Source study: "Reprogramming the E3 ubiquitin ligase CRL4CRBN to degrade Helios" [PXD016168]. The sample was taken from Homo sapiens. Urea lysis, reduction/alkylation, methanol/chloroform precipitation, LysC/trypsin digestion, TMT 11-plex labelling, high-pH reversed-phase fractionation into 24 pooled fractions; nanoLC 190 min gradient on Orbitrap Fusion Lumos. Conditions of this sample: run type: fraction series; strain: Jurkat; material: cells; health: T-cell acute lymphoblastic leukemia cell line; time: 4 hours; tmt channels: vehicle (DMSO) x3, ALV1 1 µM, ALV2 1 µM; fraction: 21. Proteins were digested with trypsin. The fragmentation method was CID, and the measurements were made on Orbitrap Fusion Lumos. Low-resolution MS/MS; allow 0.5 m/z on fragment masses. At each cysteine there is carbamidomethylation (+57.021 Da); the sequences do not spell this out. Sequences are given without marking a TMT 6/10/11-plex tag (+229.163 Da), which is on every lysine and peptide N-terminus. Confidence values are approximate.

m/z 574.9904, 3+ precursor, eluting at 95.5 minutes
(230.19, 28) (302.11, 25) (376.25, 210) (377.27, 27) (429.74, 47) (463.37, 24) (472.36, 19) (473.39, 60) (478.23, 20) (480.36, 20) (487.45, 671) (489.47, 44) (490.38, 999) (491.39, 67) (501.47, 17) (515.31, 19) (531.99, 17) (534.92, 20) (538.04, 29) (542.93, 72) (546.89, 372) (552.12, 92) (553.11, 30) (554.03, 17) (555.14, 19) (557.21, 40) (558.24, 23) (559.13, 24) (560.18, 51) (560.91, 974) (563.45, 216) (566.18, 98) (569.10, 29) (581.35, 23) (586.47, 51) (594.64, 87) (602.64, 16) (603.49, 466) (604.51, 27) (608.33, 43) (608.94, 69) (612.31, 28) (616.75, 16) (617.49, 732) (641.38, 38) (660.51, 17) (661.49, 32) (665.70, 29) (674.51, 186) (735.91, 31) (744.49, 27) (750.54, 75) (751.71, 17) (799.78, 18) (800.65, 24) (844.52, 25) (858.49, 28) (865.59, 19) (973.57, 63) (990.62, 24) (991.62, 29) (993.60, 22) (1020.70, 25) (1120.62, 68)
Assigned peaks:
* 376.25 = y1 +K
* 490.38 = y2 +N
* 603.49 = y3 +I
* 750.54 = y4 +F
* 865.59 = y5 +D
* 480.36 = b2 +HL
* 581.35 = b3 +T
* 744.49 = b4 +Y
* 858.49 = b5 +N
* 429.74 = b5²⁺
* 973.57 = b6 +D
* 487.45 = b6²⁺
* 1120.62 = b7 +F
* 560.91 = b7²⁺
* 617.49 = b8²⁺ +I
* 674.51 = b9²⁺ +N
* 473.39 = y2-NH3
* 586.47 = y3-NH3
* 563.45 = b3-H2O
* 552.12 = b7-H2O²⁺
* 377.27 = y1 isotope
* 491.39 = y2 isotope
* 604.51 = y3 isotope
* 751.71 = y4 isotope
Possible peptides:
1) HLTYNDFINK (prob. 0.99)
Formula: C74[13C]8H125N17[15N]2O21
Calculated monoisotopic mass: 1721.9507 Da
Error: -0.7 ppm
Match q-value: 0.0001
Protein's organism: Homo sapiens
Order not fixed by the main ion series: H1-L2